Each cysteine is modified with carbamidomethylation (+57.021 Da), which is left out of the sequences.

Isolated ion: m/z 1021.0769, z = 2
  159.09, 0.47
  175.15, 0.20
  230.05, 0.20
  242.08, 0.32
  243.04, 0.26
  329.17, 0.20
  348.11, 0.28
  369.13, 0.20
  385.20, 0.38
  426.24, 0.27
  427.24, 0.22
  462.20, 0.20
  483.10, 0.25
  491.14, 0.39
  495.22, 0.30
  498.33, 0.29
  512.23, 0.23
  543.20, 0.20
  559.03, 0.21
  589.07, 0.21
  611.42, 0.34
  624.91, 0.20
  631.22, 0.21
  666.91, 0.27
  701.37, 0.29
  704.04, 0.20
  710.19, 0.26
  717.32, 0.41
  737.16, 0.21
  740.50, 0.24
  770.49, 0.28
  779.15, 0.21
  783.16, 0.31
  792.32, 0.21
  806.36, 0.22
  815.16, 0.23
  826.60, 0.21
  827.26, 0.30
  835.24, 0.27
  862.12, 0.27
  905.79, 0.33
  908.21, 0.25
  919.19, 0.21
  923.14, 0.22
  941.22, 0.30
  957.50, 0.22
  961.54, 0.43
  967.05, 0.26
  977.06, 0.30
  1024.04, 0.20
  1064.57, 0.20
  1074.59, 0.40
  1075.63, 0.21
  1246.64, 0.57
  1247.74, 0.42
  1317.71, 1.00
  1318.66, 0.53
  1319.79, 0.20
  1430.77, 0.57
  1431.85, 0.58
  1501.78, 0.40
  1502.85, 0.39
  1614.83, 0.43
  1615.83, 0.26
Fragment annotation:
y1 175.15
y3 385.20
y4 498.33
y8 961.54
y9 1074.59
y11 1246.64
y12 1317.71
y13 1430.77
y14 1501.78
y15 1614.83
b3 243.04
b5 427.24
b7 611.42
a6 512.23
y9 isotope 1075.63
y11 isotope 1247.74
y12 isotope 1318.66
y13 isotope 1431.85
y14 isotope 1502.85
y15 isotope 1615.83
Proposed peptide: GQGAILALAGDLAYQTLPLR (prob. 99%)
Monoisotopic mass: 2040.1368 Da
Precursor error: +1.2 ppm
Bonds covered: 11 of 19
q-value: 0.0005
Protein's organism: Homo sapiens
Neutral mass: 2040.139 Da

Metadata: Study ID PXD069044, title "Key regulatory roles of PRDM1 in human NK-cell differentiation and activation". Sample from Homo sapiens. The sample: material: primary NK cells; treatment: feeder cell co-culture; time: 28 days. The proteins underwent trypsin digestion. MS2 spectra: HCD, acquired on Orbitrap Fusion Lumos. Fragment m/z values are accurate only to about 0.5.